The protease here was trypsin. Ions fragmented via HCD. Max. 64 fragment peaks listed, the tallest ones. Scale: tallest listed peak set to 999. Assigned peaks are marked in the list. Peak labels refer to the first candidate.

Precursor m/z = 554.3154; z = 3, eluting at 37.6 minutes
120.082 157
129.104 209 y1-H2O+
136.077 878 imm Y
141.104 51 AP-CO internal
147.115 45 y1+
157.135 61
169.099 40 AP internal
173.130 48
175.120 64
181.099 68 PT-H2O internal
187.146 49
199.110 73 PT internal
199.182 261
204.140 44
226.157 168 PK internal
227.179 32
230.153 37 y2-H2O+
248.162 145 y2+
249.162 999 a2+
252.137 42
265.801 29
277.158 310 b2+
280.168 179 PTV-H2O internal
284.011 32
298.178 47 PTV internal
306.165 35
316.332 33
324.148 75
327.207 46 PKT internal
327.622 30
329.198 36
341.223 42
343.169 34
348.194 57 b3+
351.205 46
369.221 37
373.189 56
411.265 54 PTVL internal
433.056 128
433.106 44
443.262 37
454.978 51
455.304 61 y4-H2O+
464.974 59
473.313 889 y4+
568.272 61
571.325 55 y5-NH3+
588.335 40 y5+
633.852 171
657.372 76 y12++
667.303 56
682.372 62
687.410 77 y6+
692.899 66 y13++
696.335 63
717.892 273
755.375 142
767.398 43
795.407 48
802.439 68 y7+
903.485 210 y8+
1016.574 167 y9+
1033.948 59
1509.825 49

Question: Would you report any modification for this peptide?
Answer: None.

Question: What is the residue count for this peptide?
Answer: 15 residues.

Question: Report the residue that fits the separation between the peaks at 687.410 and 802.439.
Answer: The residue matching the gap of 115.029 is aspartate (D), residue mass 115.027.

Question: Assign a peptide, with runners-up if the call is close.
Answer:
1) YIAPTVLTDVDPKTK 99%